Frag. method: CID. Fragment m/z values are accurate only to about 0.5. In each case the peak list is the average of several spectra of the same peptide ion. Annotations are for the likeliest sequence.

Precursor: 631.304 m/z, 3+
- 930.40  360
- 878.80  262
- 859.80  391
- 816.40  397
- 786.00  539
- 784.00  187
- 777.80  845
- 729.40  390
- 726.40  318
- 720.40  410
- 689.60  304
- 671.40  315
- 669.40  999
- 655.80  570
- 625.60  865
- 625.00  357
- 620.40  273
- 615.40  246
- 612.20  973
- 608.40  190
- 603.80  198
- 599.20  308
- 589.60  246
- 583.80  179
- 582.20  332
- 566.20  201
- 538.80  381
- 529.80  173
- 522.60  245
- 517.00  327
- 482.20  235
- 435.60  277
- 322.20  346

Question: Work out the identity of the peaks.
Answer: 669.40 [y5], 612.20 [b11²⁺], 625.60 [parent-H2O³⁺], 655.80 [b12²⁺], 786.00 [b14²⁺], 720.40 [b7], 816.40 [y6], 859.80 [b15²⁺], 729.40 [b13²⁺], 538.80 [b10²⁺], 930.40 [y7], 322.20 [y2], 582.20 [y4], 615.40 [y10²⁺], 522.60 [y8²⁺], 482.20 [b9²⁺], 566.20 [b5], 529.80 [b10-H2O²⁺]

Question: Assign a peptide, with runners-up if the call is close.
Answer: HEPDSPGELNFSFIFR
Chance of being right: 99%

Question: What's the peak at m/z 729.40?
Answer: Ion: b13²⁺. m/z: 729.40. Corresponds to the first 13 residues (HEPDSPGELNFSF), charge 2+.

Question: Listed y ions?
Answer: y2, y4, y5, y6, y7, y8 and y10.

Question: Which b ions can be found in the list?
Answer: b5, b7, b9, b10, b11, b12, b13, b14 and b15.